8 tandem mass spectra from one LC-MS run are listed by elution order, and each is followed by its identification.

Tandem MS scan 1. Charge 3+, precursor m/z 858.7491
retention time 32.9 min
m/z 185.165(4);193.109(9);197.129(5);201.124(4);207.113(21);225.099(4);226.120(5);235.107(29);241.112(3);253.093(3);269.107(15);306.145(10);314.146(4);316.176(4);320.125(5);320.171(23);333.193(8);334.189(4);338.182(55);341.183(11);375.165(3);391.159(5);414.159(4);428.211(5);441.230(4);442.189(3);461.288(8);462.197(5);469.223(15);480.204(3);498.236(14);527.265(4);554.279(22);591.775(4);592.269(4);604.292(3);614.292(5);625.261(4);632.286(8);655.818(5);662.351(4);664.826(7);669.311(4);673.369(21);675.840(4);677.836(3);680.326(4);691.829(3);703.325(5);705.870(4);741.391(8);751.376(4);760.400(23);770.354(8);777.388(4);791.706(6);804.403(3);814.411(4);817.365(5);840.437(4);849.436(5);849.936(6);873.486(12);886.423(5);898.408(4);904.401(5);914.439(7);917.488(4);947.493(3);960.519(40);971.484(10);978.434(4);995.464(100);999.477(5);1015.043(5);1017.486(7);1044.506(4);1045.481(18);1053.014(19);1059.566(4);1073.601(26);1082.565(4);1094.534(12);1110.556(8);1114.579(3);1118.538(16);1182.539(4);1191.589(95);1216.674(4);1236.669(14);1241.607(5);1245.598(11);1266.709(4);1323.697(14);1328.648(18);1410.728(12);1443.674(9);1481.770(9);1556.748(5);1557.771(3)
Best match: SLHMYANSLLDHPVPQTDMTFR isolated at M+1
How sure: 99%
Not ruled out: n/a
Matched intensity: 59%
Labelled peaks: {"197.129": "internal-PV", "201.124": "b2", "207.113": "internal-YA-CO", "225.099": "internal-DH-CO", "226.120": "internal-PQ", "235.107": "internal-YA", "241.112": "internal-HM-CO", "253.093": "internal-DH", "269.107": "internal-HM", "320.171": "b3-H2O", "334.189": "internal-HPV", "338.182": "b3", "441.230": "a4", "469.223": "b4", "498.236": "y8++", "554.279": "y4", "604.292": "a5", "614.292": "b11-H2O++", "632.286": "b5", "655.818": "y11-H2O++", "664.826": "y11++", "669.311": "y5", "691.829": "b12++", "703.325": "b6", "770.354": "y6", "791.706": "y20+++", "817.365": "b7", "898.408": "y7", "904.401": "b8", "971.484": "y17++", "978.434": "y8-NH3", "995.464": "y8", "999.477": "b9-H2O", "1017.486": "b9", "1044.506": "y18-NH3++", "1053.014": "y18++", "1094.534": "y9", "1118.538": "y19++", "1191.589": "y10", "1245.598": "b11", "1328.648": "y11", "1443.674": "y12", "1556.748": "y13"}

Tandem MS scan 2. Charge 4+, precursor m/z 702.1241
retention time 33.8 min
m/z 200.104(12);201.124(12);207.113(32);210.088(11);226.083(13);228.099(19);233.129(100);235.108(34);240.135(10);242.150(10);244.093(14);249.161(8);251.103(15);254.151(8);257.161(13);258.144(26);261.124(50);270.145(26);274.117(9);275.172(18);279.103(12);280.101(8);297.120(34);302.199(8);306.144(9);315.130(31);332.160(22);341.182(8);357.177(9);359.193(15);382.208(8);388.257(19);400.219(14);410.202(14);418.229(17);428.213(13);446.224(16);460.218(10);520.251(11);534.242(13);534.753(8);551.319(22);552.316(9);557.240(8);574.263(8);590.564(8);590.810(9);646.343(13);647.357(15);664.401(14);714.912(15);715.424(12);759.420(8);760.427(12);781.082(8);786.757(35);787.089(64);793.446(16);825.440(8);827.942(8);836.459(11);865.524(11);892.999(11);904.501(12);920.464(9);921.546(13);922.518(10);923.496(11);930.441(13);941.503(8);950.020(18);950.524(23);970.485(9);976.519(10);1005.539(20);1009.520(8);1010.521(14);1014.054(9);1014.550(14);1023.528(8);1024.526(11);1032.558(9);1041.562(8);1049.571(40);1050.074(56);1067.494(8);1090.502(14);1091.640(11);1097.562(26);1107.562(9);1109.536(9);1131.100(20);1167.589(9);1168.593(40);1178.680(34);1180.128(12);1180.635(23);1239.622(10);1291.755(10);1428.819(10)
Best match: ASSSLPYAQNLQDHLSGLKELYLQK isolated at M+2
How sure: 99%
Not ruled out: n/a
Matched intensity: 44%
Labelled peaks: {"228.099": "b3-H2O", "257.161": "y2-H2O", "258.144": "y2-NH3", "275.172": "y2", "315.130": "b4-H2O", "332.160": "internal-PYA", "357.177": "internal-LQD", "388.257": "y3", "418.229": "a5", "428.213": "b5-H2O", "446.224": "b5", "460.218": "internal-PYAQ", "551.319": "y4", "574.263": "internal-PYAQN", "664.401": "y5", "714.912": "y12++", "786.757": "y20+++", "787.089": "y20+++ isotope", "793.446": "y6", "827.942": "y14-NH3++", "836.459": "y14++", "892.999": "y15++", "904.501": "y7-NH3", "921.546": "y7", "941.503": "y16-NH3++", "950.020": "y16++", "950.524": "y16++ isotope", "1005.539": "y17-NH3++", "1014.054": "y17++", "1014.550": "y17++ isotope", "1049.571": "y18++", "1050.074": "y18++ isotope", "1091.640": "y9", "1131.100": "y19++", "1178.680": "y10", "1291.755": "y11", "1428.819": "y12"}

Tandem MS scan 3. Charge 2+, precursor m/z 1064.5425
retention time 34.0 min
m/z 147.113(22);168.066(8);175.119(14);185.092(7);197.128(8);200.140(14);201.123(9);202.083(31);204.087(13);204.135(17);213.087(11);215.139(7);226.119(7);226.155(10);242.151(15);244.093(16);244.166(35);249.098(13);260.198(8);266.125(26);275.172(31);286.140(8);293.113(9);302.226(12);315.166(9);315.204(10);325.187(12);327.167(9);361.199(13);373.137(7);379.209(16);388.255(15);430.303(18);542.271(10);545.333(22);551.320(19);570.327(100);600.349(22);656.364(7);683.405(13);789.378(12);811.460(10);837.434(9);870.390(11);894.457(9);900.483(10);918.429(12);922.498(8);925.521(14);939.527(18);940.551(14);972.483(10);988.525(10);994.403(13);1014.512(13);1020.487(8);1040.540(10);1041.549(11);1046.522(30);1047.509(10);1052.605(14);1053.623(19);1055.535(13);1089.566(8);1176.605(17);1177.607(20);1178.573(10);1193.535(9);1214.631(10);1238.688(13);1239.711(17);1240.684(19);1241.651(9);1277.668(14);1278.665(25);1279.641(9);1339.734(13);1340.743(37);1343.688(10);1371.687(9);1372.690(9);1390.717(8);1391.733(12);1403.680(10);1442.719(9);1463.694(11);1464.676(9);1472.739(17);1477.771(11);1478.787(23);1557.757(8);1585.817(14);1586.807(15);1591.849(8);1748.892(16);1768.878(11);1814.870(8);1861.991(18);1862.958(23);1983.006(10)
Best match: IAKGEADAMSLDGGFIYIAGK isolated at M+1
How sure: 99%
Not ruled out: n/a
Matched intensity: 25%
Labelled peaks: {"147.113": "y1", "204.135": "y2", "242.151": "internal-IAG", "275.172": "y3", "286.140": "internal-LDG", "315.166": "internal-KGE", "373.137": "internal-GEAD", "388.255": "y4", "551.320": "y5", "570.327": "b6", "811.460": "y7", "870.390": "b9-NH3", "925.521": "y9", "1040.540": "y10", "1041.549": "y10 isotope", "1055.535": "prec-NH3++", "1371.687": "y13", "1372.690": "y13 isotope", "1442.719": "y14", "1463.694": "b15", "1557.757": "y15", "1814.870": "y18"}
Likely also present: HQLYIEETVNSNVPTNLR (2+), giving y1 175.119, b2 266.125, b3 379.209, b4 542.271, y5 600.349, y12 1343.688, y13 1472.739, y14 1585.817, y15 1748.892

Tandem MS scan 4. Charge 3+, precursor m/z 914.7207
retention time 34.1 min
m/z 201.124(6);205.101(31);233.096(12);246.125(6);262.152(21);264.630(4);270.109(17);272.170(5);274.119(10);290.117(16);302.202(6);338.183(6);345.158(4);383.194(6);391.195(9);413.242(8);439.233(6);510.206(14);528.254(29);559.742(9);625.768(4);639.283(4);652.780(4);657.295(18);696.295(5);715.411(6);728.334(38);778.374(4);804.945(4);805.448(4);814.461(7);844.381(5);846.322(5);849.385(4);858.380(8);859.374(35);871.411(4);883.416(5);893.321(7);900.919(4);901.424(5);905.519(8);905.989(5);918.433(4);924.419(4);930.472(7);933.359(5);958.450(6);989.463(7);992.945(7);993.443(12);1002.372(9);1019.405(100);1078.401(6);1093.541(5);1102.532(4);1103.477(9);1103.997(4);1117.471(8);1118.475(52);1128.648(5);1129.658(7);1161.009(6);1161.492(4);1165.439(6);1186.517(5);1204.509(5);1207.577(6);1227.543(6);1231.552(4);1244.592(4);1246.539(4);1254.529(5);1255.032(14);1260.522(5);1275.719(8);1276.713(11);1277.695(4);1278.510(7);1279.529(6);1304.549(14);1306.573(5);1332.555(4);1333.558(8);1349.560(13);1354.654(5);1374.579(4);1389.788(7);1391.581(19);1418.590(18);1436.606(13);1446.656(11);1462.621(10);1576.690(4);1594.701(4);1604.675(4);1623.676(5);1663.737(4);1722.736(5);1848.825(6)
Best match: TMGMDGYHGQSLASWVC(+57.02)MAEHESR isolated at M+2
How sure: 99%
Not ruled out: n/a
Matched intensity: 63%
Labelled peaks: {"201.124": "internal-SL", "205.101": "a2", "233.096": "b2", "246.125": "internal-SW-CO", "262.152": "y2", "264.630": "y4++", "274.119": "internal-SW", "290.117": "b3", "345.158": "internal-ASW", "391.195": "y3", "510.206": "y8++", "528.254": "y4", "559.742": "y9++", "639.283": "y5-H2O", "652.780": "y10++", "657.295": "y5", "696.295": "y11++", "728.334": "y6", "859.374": "y7", "893.321": "b8", "924.419": "y16++", "992.945": "y17++", "993.443": "y17++ isotope", "1002.372": "y8-NH3", "1019.405": "y8", "1078.401": "b10", "1118.475": "y9", "1165.439": "b11", "1254.529": "y22++", "1255.032": "y22++ isotope", "1260.522": "b12-H2O", "1278.510": "b12", "1304.549": "y10", "1349.560": "b13", "1391.581": "y11", "1418.590": "b14-H2O", "1436.606": "b14", "1462.621": "y12", "1604.675": "b15-H2O"}

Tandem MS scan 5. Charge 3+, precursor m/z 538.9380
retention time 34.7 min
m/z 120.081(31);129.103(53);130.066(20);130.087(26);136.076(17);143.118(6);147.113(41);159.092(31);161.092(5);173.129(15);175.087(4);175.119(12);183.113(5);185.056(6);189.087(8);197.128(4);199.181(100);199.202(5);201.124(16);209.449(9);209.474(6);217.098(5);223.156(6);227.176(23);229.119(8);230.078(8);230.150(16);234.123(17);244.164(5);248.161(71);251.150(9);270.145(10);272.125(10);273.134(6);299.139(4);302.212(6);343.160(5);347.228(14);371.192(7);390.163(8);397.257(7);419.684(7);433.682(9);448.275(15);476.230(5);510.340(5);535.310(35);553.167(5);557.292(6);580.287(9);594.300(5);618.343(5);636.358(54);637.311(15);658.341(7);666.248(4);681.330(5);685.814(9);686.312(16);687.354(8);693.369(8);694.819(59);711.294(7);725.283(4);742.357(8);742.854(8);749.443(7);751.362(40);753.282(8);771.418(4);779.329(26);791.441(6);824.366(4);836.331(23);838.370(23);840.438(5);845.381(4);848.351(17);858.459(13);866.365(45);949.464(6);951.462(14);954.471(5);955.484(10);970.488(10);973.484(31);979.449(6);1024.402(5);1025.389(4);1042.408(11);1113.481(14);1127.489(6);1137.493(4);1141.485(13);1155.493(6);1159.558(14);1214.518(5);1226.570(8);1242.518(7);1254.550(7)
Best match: LLDNWDSLTSTVTK and a sodium ion in place of a proton (+21.982 Da), position not fixed by the fragments
How sure: 90%
Not ruled out: n/a
Labelled peaks: {"129.103": "y1-H2O", "130.087": "y1-NH3", "147.113": "y1", "159.092": "Imm-W", "161.092": "internal-TS-CO", "173.129": "internal-SL-CO", "183.113": "internal-SL-H2O", "189.087": "internal-TS", "199.181": "a2", "201.124": "internal-SL", "227.176": "b2", "229.119": "internal-LD", "230.078": "internal-DN", "230.150": "y2-H2O", "248.161": "y2", "343.160": "internal-LDN", "347.228": "y3", "448.275": "y4", "535.310": "y5", "553.167": "internal-DNWD(+21.98)", "580.287": "y10++", "618.343": "y6-H2O", "636.358": "y6", "637.311": "y11++", "685.814": "y12-H2O++", "686.312": "y12-NH3++", "694.819": "y12++", "742.357": "y13-H2O++", "742.854": "y13-NH3++", "749.443": "y7", "751.362": "y13++", "779.329": "b6", "838.370": "a7", "848.351": "b7-H2O", "866.365": "b7", "951.462": "a8", "973.484": "y9", "979.449": "b8", "1159.558": "y10"}

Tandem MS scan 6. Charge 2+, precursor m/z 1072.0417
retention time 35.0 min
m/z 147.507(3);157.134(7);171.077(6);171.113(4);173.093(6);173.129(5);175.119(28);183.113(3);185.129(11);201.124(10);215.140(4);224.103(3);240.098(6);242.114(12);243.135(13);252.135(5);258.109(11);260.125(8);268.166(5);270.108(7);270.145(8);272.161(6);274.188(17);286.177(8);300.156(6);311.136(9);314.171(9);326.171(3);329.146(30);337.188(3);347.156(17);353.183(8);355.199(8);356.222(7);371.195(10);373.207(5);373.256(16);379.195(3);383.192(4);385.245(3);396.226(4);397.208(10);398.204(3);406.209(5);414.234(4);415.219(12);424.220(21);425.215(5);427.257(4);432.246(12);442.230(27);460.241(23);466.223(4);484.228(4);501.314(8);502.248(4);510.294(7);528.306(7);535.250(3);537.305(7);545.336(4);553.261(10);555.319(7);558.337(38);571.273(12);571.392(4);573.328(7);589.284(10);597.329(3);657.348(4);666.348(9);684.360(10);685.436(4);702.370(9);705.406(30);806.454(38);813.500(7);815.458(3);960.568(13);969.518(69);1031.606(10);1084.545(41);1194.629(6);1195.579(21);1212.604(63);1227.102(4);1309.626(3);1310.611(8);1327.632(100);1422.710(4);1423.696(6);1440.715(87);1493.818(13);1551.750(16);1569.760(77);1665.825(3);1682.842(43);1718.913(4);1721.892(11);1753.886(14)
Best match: LSSTALELDQDYTFGQVVR isolated at M+1
How sure: 99%
Not ruled out: n/a
Matched intensity: 74%
Labelled peaks: {"157.134": "internal-AL-CO", "173.093": "internal-TA", "173.129": "a2", "175.119": "y1", "183.113": "b2-H2O", "185.129": "internal-AL", "201.124": "b2", "215.140": "internal-LE-CO", "242.114": "internal-STA-H2O", "243.135": "internal-LE", "260.125": "internal-STA", "268.166": "internal-TAL-H2O", "270.145": "b3-H2O", "274.188": "y2", "286.177": "internal-TAL", "314.171": "internal-ALE", "347.156": "internal-SSTA", "356.222": "internal-LEL", "371.195": "b4-H2O", "373.207": "internal-STAL", "373.256": "y3", "415.219": "internal-TALE", "427.257": "internal-ALEL", "432.246": "a5", "442.230": "b5-H2O", "460.241": "b5", "501.314": "y4", "555.319": "b6-H2O", "558.337": "y5", "573.328": "b6", "684.360": "b7-H2O", "702.370": "b7", "705.406": "y6", "806.454": "y7", "815.458": "b8", "969.518": "y8", "1084.545": "y9", "1195.579": "y10-NH3", "1212.604": "y10", "1309.626": "y11-H2O", "1310.611": "y11-NH3", "1327.632": "y11", "1422.710": "y12-H2O", "1423.696": "y12-NH3", "1440.715": "y12", "1551.750": "y13-H2O", "1569.760": "y13", "1665.825": "y14-NH3", "1682.842": "y14", "1753.886": "y15"}

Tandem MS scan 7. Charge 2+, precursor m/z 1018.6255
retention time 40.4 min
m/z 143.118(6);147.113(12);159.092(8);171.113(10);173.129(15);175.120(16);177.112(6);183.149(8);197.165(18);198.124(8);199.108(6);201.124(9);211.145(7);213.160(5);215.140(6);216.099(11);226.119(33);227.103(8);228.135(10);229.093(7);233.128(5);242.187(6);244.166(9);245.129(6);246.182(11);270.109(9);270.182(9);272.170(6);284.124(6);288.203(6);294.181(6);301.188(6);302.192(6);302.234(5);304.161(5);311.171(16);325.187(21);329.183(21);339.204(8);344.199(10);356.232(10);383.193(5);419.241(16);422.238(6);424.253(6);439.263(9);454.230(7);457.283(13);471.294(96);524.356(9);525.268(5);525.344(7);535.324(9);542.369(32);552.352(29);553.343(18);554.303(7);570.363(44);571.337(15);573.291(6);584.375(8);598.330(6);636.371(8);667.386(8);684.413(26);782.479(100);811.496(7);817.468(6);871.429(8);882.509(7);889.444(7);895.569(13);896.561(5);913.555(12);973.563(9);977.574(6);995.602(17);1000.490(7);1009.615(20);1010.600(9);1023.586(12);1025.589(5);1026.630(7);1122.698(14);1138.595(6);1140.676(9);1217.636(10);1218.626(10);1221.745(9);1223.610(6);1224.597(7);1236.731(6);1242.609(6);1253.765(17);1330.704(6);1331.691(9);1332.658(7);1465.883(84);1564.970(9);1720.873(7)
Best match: KLNTLPFVLNIPTLPQVK isolated at M+1
How sure: 99%
Not ruled out: n/a
Matched intensity: 64%
Labelled peaks: {"147.113": "y1", "171.113": "internal-PT-CO", "183.149": "internal-LP-CO", "198.124": "internal-PQ-CO", "199.108": "internal-PT", "211.145": "internal-LP", "213.160": "internal-VL", "215.140": "internal-TL", "216.099": "internal-NT", "226.119": "internal-PQ", "228.135": "internal-LN", "242.187": "b2", "245.129": "internal-PF", "246.182": "y2", "311.171": "internal-LNT-H2O", "325.187": "internal-NIP", "329.183": "internal-LNT", "339.204": "b3-NH3", "344.199": "internal-PFV", "356.232": "b3", "439.263": "b4-H2O", "457.283": "b4", "471.294": "y4", "542.369": "a5", "552.352": "b5-H2O", "553.343": "b5-NH3", "570.363": "b5", "584.375": "y5", "636.371": "internal-PTLPQV", "667.386": "b12-NH3++", "684.413": "internal-PFVLNI", "782.479": "y7", "895.569": "y8", "913.555": "b8", "1009.615": "y9", "1026.630": "b9", "1122.698": "y10", "1140.676": "b10", "1221.745": "y11", "1236.731": "b11-NH3", "1253.765": "b11", "1465.883": "y13", "1564.970": "b14"}

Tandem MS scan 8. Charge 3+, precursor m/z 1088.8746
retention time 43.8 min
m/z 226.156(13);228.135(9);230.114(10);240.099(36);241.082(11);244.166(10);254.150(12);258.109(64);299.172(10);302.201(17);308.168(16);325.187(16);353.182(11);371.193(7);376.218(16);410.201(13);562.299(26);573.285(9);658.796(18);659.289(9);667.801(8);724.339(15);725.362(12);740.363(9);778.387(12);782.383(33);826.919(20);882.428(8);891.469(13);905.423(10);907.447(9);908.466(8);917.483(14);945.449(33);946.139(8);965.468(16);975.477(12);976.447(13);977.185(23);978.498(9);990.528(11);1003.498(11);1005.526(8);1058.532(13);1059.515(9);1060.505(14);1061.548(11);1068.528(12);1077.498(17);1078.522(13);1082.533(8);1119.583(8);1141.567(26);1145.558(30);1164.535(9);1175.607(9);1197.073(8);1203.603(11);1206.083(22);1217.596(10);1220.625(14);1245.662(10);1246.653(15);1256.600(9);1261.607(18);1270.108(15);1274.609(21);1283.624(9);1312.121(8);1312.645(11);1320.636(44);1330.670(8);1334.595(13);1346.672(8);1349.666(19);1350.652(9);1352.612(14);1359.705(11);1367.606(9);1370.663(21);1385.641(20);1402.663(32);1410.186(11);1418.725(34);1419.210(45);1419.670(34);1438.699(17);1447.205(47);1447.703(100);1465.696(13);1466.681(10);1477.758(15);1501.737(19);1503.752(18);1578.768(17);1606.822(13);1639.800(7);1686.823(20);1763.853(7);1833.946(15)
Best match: EQIGPVTQEFWDNLEKETEVLRQEMSK isolated at M+1
How sure: 99%
Not ruled out: n/a
Matched intensity: 43%
Labelled peaks: {"230.114": "a2", "240.099": "b2-H2O", "241.082": "b2-NH3", "254.150": "internal-GPV", "258.109": "b2", "299.172": "internal-QIG", "353.182": "b3-H2O", "371.193": "b3", "410.201": "b4-H2O", "778.387": "y6", "891.469": "y7", "908.466": "y15-H2O++", "917.483": "y15++", "965.468": "b9-NH3", "990.528": "y8", "1059.515": "y17-NH3++", "1082.533": "prec-H2O+++", "1119.583": "y9", "1141.567": "y18++", "1197.073": "y19-H2O++", "1203.603": "y10-NH3", "1206.083": "y19++", "1220.625": "y10", "1261.607": "y20-NH3++", "1270.108": "y20++", "1312.121": "y21-NH3++", "1312.645": "b22-H2O++", "1320.636": "y21++", "1349.666": "y11", "1410.186": "y23-NH3++", "1438.699": "y24-NH3++", "1447.205": "y24++", "1447.703": "y24++ isotope", "1477.758": "y12", "1503.752": "y25++", "1606.822": "y13", "1639.800": "b14-H2O", "1833.946": "y15"}

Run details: Origin (species): Ursus arctos arctos. Conditions of this sample: material: blood plasma (EDTA); extract: 50K MWCO filter permeate. The protease here was trypsin. Fragment spectra were generated by HCD and measured on Q Exactive HF.